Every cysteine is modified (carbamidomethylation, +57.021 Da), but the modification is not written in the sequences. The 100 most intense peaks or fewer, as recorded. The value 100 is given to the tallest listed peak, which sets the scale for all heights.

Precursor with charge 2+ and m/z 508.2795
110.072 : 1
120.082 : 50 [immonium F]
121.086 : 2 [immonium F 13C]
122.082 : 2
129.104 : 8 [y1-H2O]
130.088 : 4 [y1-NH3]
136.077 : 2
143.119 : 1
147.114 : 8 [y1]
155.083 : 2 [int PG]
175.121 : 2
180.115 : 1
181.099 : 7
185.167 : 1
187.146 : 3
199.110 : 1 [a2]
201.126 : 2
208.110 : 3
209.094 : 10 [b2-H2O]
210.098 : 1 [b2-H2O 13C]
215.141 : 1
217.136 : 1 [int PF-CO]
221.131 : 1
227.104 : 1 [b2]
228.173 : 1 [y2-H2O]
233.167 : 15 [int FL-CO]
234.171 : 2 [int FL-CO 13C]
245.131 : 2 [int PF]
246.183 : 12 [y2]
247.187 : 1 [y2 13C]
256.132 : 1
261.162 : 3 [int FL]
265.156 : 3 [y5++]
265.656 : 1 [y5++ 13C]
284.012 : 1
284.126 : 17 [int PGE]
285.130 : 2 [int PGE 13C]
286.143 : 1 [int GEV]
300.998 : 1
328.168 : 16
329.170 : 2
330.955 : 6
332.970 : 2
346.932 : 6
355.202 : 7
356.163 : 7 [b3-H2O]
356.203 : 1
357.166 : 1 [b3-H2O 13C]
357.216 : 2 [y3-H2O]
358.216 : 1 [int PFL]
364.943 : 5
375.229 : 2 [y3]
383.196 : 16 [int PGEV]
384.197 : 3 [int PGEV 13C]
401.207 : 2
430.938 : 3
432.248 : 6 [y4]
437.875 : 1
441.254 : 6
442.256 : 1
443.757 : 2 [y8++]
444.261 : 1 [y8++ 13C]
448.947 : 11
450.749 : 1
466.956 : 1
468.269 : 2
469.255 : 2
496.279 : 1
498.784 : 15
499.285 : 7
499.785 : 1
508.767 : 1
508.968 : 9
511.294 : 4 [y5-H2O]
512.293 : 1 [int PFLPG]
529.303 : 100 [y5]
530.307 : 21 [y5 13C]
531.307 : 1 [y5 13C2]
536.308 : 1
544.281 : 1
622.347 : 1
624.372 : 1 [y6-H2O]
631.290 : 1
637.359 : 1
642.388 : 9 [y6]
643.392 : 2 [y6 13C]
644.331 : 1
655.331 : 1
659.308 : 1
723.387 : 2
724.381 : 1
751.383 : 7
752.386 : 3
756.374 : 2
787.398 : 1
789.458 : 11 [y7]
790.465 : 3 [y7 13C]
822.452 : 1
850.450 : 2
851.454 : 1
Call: Q(+0.98)PFLPGEVK [0.70]; else QPFLPGEVK via the M+1 peak [0.30]
A deamidated peptide is hard to tell from a heavier isotope of the unmodified one.

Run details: This one is from Homo sapiens. Protease: trypsin. Fragmentation was done with HCD.